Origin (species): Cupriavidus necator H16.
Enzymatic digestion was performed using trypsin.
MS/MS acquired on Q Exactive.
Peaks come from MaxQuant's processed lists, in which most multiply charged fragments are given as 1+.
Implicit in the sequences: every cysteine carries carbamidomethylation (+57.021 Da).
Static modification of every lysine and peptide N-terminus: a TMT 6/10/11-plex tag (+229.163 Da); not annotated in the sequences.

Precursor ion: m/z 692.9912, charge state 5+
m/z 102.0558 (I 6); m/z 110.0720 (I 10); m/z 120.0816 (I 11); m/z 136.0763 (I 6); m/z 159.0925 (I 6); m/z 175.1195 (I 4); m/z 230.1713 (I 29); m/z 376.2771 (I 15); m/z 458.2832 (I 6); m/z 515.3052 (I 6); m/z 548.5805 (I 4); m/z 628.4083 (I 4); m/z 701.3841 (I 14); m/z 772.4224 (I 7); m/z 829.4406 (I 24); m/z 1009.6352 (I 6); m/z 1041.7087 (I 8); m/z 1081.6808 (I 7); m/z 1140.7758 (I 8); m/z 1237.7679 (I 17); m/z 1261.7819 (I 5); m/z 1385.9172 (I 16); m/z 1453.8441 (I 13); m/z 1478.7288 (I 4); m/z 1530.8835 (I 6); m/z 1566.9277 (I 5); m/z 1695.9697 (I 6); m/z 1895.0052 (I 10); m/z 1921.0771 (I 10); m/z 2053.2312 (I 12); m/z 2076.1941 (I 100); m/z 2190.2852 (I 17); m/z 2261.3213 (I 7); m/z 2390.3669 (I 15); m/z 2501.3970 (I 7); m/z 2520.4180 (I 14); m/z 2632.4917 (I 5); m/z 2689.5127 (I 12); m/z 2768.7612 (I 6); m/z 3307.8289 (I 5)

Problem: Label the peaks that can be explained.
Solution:
376.2771  y(1) +K
1081.6808  y(5)
1237.7679  y(7) +GV
1453.8441  y(9) +TD
1566.9277  y(10) +I
1695.9697  y(11) +E
2053.2312  y(12) +K
2190.2852  y(13) +H
2261.3213  y(14) +A
2390.3669  y(15) +E
2632.4917  y(17) +IE
2689.5127  y(18) +G
458.2832  b(2) +VE
515.3052  b(3) +G
701.3841  b(4) +W
772.4224  b(5) +A
829.4406  b(6) +G
1895.0052  b(13)
2501.3970  y(16)-H2O
102.0558  immonium E
110.0720  immonium H
136.0763  immonium Y
159.0925  immonium W
230.1713  whole tag

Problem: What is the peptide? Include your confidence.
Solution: VEGWAGIEEAHKEITDGVANYKK
Confidence: firm, 99%

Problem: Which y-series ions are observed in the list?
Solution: y1, y5, y7, y9, y10, y11, y12, y13, y14, y15, y17 and y18.

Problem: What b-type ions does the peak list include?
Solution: b2, b3, b4, b5, b6 and b13.